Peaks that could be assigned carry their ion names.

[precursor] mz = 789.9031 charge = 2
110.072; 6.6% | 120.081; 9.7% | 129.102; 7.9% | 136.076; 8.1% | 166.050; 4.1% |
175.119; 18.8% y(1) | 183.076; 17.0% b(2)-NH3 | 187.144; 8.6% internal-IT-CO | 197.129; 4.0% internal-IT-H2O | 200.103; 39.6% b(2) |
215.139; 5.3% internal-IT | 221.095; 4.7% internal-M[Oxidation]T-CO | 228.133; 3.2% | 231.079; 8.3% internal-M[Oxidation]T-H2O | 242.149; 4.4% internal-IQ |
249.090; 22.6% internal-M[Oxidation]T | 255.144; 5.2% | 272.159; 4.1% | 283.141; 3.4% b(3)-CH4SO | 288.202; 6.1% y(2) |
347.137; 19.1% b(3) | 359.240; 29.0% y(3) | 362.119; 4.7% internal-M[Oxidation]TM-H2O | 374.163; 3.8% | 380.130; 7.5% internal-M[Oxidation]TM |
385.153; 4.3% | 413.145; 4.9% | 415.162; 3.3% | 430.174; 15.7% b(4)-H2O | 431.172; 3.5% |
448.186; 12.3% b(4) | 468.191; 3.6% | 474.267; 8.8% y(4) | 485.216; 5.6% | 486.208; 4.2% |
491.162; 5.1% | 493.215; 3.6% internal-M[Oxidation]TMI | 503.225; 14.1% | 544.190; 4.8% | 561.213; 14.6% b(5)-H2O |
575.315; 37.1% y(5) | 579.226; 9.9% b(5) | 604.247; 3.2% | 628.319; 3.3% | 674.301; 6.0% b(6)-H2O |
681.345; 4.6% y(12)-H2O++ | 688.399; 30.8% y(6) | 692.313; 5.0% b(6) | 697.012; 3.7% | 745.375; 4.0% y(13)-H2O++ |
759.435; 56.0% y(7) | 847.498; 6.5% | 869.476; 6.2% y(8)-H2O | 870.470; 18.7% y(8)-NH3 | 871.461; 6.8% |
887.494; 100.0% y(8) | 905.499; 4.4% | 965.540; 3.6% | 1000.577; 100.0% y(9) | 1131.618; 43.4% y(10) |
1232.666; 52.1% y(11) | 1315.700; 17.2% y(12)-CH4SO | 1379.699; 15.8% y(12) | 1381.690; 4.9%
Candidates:
1. AQM[Oxidation]TMIQAITDALR (99%)
Modified residues: oxidation on M3; Molecular formula: C65H115N19O22S2; Bond coverage: 12 of 13; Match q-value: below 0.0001; Residues whose order the peaks leave open: A1-Q2

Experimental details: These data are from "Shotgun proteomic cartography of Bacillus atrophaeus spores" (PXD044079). Sample species: Bacillus atrophaeus ATCC 9372. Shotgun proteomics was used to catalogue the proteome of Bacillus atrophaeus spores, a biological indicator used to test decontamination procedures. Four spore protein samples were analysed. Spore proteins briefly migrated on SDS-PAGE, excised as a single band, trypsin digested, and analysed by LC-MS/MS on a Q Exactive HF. The sample: strain: ATCC 9372; material: spores; extract: SDS-PAGE single band, trypsin digest. The digesting enzyme was trypsin. Measurements were performed with Q Exactive HF as the instrument.